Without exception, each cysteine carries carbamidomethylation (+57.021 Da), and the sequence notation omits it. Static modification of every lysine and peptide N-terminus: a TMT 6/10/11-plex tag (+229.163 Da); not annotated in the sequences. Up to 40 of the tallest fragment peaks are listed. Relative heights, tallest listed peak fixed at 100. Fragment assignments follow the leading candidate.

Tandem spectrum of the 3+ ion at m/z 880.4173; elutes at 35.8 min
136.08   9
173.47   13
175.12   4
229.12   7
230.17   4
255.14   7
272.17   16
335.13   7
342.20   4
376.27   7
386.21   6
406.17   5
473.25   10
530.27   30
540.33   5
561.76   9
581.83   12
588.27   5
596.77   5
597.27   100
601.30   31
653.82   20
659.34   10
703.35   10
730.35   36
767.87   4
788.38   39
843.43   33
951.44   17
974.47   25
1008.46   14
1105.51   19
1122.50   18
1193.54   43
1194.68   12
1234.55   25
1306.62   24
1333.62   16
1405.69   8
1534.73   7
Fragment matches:
136.08 → Y immonium
175.12 → y1
229.12 → int VE
230.17 → intact tag
255.14 → y2-NH3
272.17 → y2
335.13 → int YGN
342.20 → int LVE
386.21 → y3
406.17 → int YGNA
473.25 → y4
530.27 → y5
601.30 → y6
659.34 → b3
730.35 → y7
788.38 → b4
843.43 → y8
951.44 → b5
974.47 → y9
1008.46 → b6
1105.51 → y10
1122.50 → b7
1193.54 → b8
1234.55 → y11
1306.62 → b9
1333.62 → y12
1405.69 → b10
1534.73 → b11
Assignment: ENWEYGNALVEMMLEAGSNPR, probability 99%
Modified residues: only the fixed ones
Monoisotopic mass: 2638.2359 Da
Bonds covered: 18 of 20
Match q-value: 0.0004
Protein match: Putative ankyrin repeat protein (CTHT_0015010, G0S1V9)
Species: Chaetomium thermophilum
Observed mass: 2638.230 Da

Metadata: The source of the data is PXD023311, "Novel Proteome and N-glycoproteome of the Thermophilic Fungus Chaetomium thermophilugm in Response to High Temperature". The sample is from Thermochaetoides thermophila. Recorded for this sample: strain: CGMCC 3.17990; material: mycelium; medium: CCM medium; time: 3 days growth; temperature: 30, 50 and 55 °C mixed in one TMT set; fraction: 2. Cleaved with trypsin. Instrument used: Q Exactive Plus. Fragmentation used: HCD.